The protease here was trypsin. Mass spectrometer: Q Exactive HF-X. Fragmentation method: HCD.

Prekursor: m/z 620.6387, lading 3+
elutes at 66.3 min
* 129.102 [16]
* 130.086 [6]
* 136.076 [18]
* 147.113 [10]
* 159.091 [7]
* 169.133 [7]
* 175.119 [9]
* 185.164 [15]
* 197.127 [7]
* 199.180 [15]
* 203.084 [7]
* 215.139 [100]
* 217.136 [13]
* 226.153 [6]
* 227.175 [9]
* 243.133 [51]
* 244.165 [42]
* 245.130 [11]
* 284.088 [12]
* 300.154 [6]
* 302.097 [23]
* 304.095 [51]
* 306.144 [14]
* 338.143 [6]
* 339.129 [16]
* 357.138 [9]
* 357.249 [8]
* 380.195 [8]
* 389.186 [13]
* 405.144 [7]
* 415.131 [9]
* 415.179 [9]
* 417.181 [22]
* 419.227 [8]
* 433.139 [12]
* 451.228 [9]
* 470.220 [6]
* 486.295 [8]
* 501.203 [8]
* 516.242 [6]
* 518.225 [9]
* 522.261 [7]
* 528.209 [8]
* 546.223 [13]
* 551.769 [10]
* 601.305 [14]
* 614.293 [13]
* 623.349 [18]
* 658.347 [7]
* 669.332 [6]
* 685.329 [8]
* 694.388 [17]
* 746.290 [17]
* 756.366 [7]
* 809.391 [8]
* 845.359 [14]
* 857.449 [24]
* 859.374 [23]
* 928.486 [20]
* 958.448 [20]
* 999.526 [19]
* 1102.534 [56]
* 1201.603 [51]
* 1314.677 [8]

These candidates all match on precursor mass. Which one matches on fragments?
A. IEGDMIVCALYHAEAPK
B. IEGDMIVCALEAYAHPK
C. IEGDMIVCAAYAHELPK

The answer is IEGDMIVCAAYAHELPK, option C. The counts of b and y ions that match are 14 for A, 14 for B and 19 for C.

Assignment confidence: 0.99
Annotated peaks:
mz,ion
215.14,a2
1102.53,y10
1201.60,y11
243.13,b2
304.10,internal GDM
244.17,y2
857.45,y7
302.10,internal EGD
417.18,internal GDMI
928.49,y8
999.53,y9
623.35,y5
136.08,Y immonium
694.39,y6
129.10,y1-H2O
601.31,y11^2+
306.14,internal AAY
546.22,b5
217.14,internal MI-CO
284.09,internal EGD-H2O
433.14,internal EGDM
245.13,internal MI
147.11,y1
551.77,y10^2+
518.23,a5
451.23,internal AHEL
415.18,b4
486.30,y4
380.20,internal HEL
528.21,b5-H2O
1314.68,y12
357.25,y3
809.39,y15^2+
203.08,internal VC
130.09,y1-NH3
338.14,internal AHE
226.15,y2-H2O
300.15,b3